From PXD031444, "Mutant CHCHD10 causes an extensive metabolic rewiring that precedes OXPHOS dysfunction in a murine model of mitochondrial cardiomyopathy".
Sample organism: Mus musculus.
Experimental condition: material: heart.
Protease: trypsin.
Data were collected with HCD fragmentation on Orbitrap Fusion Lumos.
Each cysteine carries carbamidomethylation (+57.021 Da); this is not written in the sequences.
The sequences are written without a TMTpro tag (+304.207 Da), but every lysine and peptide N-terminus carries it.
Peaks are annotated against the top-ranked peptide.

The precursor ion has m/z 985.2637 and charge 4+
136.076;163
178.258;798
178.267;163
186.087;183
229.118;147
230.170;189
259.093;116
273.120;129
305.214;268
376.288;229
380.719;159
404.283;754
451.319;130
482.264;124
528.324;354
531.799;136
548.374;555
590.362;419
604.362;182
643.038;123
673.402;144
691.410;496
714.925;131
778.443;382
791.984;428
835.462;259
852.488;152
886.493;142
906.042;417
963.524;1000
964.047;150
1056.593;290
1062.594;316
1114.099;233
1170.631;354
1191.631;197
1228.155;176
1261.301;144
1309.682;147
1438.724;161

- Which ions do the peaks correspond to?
  imm Y at 136.076, internal GQ at 186.087, internal VE at 229.118, internal EE at 259.093, internal SGQ at 273.120, whole tag at 305.214, a1 at 376.288, b1 at 404.283, y1 at 451.319, y8 3+ at 528.324, y2 at 548.374, b2 at 590.362, y10 3+ at 604.362, b3-H2O at 673.402, b3 at 691.410, b4 at 778.443, y8 2+ at 791.984, b5 at 835.462, y10 2+ at 906.042, b6 at 963.524, y13 2+ at 1056.593, b7 at 1062.594, y14 2+ at 1114.099, y15 2+ at 1170.631, b8 at 1191.631, y16 2+ at 1228.155, y17 2+ at 1309.682, y19 2+ at 1438.724

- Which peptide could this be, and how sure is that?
  VWTSGQVEEYDLDADDIN(+0.98)SRVEMKPK
Est. probability: 0.98